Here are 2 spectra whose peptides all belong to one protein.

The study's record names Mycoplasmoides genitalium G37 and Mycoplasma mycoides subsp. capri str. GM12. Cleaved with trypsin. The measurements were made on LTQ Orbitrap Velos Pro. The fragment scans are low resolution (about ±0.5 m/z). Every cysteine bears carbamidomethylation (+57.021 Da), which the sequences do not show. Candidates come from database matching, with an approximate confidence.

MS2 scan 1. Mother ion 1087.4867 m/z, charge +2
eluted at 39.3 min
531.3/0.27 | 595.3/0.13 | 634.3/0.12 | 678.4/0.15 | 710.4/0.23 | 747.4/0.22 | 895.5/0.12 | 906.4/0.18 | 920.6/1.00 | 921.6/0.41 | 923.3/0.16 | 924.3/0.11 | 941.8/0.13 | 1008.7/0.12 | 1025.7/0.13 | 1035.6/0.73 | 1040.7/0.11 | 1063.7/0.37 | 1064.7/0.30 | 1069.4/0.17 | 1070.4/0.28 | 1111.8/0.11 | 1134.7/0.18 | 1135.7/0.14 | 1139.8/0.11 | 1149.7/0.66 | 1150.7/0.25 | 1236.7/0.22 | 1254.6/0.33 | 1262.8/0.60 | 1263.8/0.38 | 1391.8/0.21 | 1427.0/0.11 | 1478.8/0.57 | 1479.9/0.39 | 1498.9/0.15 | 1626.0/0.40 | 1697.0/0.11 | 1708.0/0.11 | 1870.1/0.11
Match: EYANAFSELNDPIDQYER
ID confidence: 0.99
Peak identities: 531.3 b5-H2O+, 595.3 y4+, 678.4 b6-H2O+, 710.4 y5+, 895.5 b8-NH3+, 906.4 y15++, 920.6 y7+, 921.6 y7+ isotope, 941.8 y16++, 1025.7 b9+, 1035.6 y8+, 1139.8 b10+, 1149.7 y9+, 1150.7 y9+ isotope, 1236.7 b11-H2O+, 1254.6 b11+, 1262.8 y10+, 1263.8 y10+ isotope, 1391.8 y11+, 1478.8 y12+, 1479.9 y12+ isotope, 1626.0 y13+, 1697.0 y14+, 1708.0 b15+

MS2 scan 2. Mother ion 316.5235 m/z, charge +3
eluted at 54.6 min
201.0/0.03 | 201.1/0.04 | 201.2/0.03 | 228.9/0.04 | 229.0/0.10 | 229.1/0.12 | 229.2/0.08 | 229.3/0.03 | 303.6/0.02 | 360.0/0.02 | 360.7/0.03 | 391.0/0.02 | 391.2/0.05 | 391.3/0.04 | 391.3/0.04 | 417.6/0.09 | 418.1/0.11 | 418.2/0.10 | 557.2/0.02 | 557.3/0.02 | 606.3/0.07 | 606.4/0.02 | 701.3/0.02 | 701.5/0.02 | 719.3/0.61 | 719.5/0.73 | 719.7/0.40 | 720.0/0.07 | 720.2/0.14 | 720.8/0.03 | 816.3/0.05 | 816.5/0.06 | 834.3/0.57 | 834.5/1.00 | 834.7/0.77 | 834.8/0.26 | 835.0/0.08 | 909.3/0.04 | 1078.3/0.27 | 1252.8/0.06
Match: IDLSKPFK
ID confidence: 0.98
Peak identities: 201.1 a2+, 229.1 b2+, 303.6 y5++, 360.7 y6++, 391.2 y3+, 418.1 y7++, 557.3 b5+, 606.3 y5+, 719.5 y6+, 816.5 y7-H2O+, 834.5 y7+

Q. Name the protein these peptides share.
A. Lysine--tRNA ligase (lysS, Q6MUG2, Mycoplasma mycoides).

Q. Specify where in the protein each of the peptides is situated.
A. IDLSKPFK (313-320), EYANAFSELNDPIDQYER (417-434).

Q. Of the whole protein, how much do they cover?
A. 5%, that is 26 of 500 residues.